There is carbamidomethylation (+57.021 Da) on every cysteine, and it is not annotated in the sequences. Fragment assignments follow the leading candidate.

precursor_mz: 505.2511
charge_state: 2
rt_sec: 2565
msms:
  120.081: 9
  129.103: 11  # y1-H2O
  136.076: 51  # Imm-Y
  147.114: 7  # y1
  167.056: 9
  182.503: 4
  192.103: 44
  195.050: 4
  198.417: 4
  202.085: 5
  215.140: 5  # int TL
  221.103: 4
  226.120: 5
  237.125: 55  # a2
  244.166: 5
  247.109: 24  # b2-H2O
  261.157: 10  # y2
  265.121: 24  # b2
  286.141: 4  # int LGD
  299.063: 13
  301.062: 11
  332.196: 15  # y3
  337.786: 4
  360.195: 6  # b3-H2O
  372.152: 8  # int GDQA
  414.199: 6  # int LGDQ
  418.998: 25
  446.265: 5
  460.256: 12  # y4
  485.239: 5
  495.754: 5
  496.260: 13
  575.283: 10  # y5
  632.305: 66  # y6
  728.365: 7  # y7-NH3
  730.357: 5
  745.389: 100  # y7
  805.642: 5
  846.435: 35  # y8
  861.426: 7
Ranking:
* YTLGDQANK, 0.99
Modified residues: none
Elemental formula: C43H68N12O16
Theoretical neutral mass: 1008.4876 Da
Share of listed intensity explained: 71%
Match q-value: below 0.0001

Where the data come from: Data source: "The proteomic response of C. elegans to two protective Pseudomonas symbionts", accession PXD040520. Organism: Caenorhabditis elegans. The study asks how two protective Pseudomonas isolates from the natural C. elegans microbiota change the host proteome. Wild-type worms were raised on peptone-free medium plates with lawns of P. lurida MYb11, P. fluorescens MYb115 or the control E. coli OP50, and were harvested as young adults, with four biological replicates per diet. Sample conditions: material: whole body; genotype: wild type; treatment: Pseudomonas lurida MYb11; time: 12 h post L4 (young adult); medium: peptone-free medium plates. Proteins were digested with trypsin. MS instrument: Orbitrap Fusion Lumos | fragmentation: HCD.